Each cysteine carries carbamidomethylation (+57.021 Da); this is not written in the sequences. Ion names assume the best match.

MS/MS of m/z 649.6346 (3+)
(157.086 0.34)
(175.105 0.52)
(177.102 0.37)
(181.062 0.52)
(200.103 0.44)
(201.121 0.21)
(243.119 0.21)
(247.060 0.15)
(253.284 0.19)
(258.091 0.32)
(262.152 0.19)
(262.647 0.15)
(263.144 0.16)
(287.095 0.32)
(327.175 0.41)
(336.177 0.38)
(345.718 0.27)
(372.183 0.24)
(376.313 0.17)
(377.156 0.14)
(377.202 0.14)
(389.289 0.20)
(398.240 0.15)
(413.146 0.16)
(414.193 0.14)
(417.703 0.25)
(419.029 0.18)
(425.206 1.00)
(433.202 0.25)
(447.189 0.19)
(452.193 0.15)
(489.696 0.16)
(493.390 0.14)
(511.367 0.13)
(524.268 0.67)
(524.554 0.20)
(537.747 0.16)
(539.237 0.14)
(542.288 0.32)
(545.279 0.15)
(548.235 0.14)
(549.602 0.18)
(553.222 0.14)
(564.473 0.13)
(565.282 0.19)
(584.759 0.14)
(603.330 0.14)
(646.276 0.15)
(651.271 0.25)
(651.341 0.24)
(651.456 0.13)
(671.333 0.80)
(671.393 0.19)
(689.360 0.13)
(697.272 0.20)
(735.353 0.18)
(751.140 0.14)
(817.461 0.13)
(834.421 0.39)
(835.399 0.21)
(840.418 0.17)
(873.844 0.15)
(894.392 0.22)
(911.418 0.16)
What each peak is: a2 = 175.105 | y2 = 262.152 | y4^2 = 262.647 | y5-H2O^2 = 327.175 | y5^2 = 336.177 | y6^2 = 417.703 | y3 = 425.206 | y11-H2O^2 = 646.276 | b7-H2O = 735.353 | y6 = 834.421 | b8 = 840.418
Peptide call: TTPPQLDSDGTYFVYSR
Confidence: high, 90%
Elemental formula: C87H127N21O30
Calculated mass: 1945.9058 Da
Matched intensity: 24%
Bond coverage: 6 of 16
Neutral mass: 1945.882 Da
Order not fixed by the main ion series: T1-S8, D9-T11, S16-R17

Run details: Protease: trypsin.